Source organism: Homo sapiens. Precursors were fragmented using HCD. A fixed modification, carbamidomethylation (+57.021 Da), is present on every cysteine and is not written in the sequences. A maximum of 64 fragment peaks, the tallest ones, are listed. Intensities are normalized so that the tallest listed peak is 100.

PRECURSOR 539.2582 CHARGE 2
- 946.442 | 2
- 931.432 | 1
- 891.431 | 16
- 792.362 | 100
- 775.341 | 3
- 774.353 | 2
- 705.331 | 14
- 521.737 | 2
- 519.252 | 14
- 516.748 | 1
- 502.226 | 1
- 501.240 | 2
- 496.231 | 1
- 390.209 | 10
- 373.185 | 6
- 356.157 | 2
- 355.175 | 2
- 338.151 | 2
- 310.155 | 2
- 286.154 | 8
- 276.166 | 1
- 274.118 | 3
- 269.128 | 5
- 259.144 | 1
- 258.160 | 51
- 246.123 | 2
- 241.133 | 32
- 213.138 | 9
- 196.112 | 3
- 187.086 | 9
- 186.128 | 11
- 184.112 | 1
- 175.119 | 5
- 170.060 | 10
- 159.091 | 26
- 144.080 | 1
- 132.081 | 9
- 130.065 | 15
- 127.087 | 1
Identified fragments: 175.119 -> y1+; 276.166 -> y2+; 390.209 -> y3+; 519.252 -> y4+; 705.331 -> y5+; 792.362 -> y6+; 891.431 -> y7+; 286.154 -> b2+; 373.185 -> b3+; 501.240 -> y4-H2O+; 502.226 -> y4-NH3+; 774.353 -> y6-H2O+; 775.341 -> y6-NH3+; 355.175 -> b3-H2O+; 258.160 -> a2+; 246.123 -> int(SW-CO); 274.118 -> int(SW); 159.091 -> imm. W
Proposed peptide: WVSWENTR
Confidence: near certain, 99%
Modified residues: none
Formula: C49H68N14O14
Monoisotopic mass: 1076.5039 Da
Share of listed intensity explained: 68%
Taxon: Homo sapiens
Measured neutral mass: 1076.502 Da